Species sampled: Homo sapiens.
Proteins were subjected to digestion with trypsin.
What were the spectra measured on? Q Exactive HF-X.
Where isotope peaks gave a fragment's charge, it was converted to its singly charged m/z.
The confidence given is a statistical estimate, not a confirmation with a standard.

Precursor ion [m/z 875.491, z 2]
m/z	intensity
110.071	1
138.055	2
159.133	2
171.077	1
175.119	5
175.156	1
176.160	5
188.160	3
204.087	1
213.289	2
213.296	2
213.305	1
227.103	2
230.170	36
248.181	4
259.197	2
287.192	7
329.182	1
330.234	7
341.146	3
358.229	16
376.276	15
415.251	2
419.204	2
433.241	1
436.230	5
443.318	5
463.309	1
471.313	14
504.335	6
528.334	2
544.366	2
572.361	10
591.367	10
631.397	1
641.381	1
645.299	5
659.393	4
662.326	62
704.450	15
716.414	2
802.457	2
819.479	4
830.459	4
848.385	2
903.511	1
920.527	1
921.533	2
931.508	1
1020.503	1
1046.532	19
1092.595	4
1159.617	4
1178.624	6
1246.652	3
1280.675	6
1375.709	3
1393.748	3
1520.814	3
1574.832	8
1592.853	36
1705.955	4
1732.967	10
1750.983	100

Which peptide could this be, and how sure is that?
(tmt)-GALTSGNTDLSQK(tmt)
Certainty: 99%
Alternative assignments: n/a

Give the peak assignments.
{"376.276": "y_1", "504.335": "y_2", "591.367": "y_3", "704.450": "y_4", "819.479": "y_5", "920.527": "y_6", "1178.624": "y_9", "287.192": "b_1", "358.229": "b_2", "471.313": "b_3", "572.361": "b_4", "659.393": "b_5", "716.414": "b_6", "830.459": "b_7", "931.508": "b_8", "1046.532": "b_9", "1159.617": "b_10", "1246.652": "b_11", "802.457": "y_5-17", "641.381": "b_5-18", "259.197": "a_1", "330.234": "a_2", "443.318": "a_3", "544.366": "a_4", "631.397": "a_5", "903.511": "a_8", "329.182": "int(LSQ)", "230.170": "tag ion"}

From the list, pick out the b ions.
b1, b2, b3, b4, b5, b6, b7, b8, b9, b10 and b11.